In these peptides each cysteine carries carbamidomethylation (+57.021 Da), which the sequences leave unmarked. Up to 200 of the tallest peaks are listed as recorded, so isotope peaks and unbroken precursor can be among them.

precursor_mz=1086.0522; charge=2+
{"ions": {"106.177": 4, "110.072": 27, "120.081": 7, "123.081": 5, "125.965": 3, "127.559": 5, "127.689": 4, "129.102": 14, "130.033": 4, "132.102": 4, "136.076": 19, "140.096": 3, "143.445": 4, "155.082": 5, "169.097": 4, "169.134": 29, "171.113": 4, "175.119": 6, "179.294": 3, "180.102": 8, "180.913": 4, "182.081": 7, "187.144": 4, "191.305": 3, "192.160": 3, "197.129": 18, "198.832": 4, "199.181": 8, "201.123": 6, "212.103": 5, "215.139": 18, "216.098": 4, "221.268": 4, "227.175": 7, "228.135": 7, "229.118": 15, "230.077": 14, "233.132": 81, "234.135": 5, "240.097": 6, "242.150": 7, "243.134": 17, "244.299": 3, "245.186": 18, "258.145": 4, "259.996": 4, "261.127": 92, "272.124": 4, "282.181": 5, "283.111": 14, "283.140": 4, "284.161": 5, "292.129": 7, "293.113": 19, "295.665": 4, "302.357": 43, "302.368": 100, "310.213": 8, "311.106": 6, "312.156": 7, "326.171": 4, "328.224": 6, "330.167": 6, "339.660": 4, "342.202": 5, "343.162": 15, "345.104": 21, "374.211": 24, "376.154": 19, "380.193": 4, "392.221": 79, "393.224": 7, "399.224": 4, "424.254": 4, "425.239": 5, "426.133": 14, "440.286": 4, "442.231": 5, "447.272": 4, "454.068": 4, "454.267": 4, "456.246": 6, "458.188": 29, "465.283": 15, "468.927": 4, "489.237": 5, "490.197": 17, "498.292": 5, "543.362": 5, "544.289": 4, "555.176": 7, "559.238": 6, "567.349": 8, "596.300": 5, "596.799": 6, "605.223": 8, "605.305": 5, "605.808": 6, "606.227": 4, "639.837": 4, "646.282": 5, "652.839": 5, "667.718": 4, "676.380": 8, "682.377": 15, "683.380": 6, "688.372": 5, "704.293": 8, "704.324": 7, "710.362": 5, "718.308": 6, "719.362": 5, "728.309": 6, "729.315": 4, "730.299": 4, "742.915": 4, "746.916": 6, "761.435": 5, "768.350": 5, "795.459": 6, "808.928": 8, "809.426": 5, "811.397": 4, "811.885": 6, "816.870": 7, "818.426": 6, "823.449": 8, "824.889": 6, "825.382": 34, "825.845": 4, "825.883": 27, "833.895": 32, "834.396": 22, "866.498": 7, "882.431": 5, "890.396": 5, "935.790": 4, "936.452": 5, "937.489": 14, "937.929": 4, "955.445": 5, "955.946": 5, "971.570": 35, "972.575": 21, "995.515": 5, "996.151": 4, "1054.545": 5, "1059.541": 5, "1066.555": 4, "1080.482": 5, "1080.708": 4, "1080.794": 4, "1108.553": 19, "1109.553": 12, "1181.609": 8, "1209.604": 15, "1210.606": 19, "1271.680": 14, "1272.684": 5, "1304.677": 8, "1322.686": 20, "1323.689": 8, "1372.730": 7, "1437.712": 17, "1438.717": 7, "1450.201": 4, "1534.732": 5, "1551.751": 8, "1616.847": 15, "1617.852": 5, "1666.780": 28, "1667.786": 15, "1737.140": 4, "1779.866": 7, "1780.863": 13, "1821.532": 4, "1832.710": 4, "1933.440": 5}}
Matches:
1) IITHPNFNGNTLDNDIM(ox)LI (prob. 0.90)
PTMs: oxidation on M17
Formula: C95H151N25O31S
Error: +7.8 ppm
Bond coverage: 15 of 18
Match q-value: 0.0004
Protein: Trypsin (P00761)
Measured neutral mass: 2170.090 Da
Residues whose order the peaks leave open: P5-N6, G9-N10
Fragment assignments:
imm H: 110.072
imm F: 120.081
y1+: 132.102
a2+: 199.181
b2+: 227.175
y2+: 245.186
b3-H2O+: 310.213
TLD-H2O internal: 312.156
b3+: 328.224
TLD internal: 330.167
LDN internal: 343.162
DND internal: 345.104
y3-H2O+: 374.211
DIM(ox) internal: 376.154
y3+: 392.221
y3+ M+1: 393.224
b4-H2O+: 447.272
LDND internal: 458.188
b4+: 465.283
DIM(ox)L internal: 489.237
NDIM(ox) internal: 490.197
b11-H2O++: 596.300
b11-H2O++ M+1: 596.799
b11++: 605.305
b11++ M+1: 605.808
b12-H2O++: 652.839
b6+: 676.380
b13-H2O++: 710.362
b13++: 719.362
b7+: 823.449
b15-H2O++: 824.889
b15-NH3++: 825.382
b15-NH3++ M+1: 825.883
b15++: 833.895
b15++ M+1: 834.396
b8+: 937.489
b17-NH3++: 955.445
b17-NH3++ M+1: 955.946
b10+: 1108.553
b10+ M+1: 1109.553
a11+: 1181.609
b11+: 1209.604
b11+ M+1: 1210.606
b12-H2O+: 1304.677
b12+: 1322.686
b12+ M+1: 1323.689
b13+: 1437.712
b13+ M+1: 1438.717
b14-NH3+: 1534.732
b14+: 1551.751
b15+: 1666.780
b15+ M+1: 1667.786
b16+: 1779.866
b16+ M+1: 1780.863

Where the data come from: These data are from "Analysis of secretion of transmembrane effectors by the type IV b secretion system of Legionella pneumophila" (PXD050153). Source species: Legionella pneumophila. Cleaved with trypsin. Fragmentation was carried out by HCD, with Q Exactive as the instrument.